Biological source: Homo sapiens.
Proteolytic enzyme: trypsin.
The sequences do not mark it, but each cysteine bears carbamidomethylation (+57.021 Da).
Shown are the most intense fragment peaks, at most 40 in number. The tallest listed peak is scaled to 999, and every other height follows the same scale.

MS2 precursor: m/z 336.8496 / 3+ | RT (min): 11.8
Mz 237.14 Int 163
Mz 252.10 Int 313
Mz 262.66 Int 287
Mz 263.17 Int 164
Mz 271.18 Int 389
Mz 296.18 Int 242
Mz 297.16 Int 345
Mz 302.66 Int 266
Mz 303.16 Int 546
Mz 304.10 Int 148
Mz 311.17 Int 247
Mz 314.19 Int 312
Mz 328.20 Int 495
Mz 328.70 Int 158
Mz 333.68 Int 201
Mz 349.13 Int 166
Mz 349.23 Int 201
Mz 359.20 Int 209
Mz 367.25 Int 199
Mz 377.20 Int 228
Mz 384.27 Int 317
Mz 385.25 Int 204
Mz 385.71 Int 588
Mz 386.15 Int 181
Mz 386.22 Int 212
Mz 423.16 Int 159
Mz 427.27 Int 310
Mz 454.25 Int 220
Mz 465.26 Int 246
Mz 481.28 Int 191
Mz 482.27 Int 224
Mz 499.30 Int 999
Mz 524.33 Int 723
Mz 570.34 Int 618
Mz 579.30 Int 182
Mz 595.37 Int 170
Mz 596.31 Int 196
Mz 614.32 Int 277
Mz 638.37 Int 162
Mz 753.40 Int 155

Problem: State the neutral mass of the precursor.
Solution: 1007.527 Da = 3 × (m/z − 1.00728).

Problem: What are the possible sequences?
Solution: THDNPLRR [99%]

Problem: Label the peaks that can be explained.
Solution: 262.66 [y4-NH3++], 271.18 [y4++], 303.16 [y7+++], 314.19 [y2-NH3+], 328.20 [y5++], 367.25 [int(PLR)], 377.20 [y6-NH3++], 385.71 [y6++], 427.27 [y3-NH3+], 454.25 [y7++], 524.33 [y4-NH3+], 638.37 [y5-NH3+], 753.40 [y6-NH3+]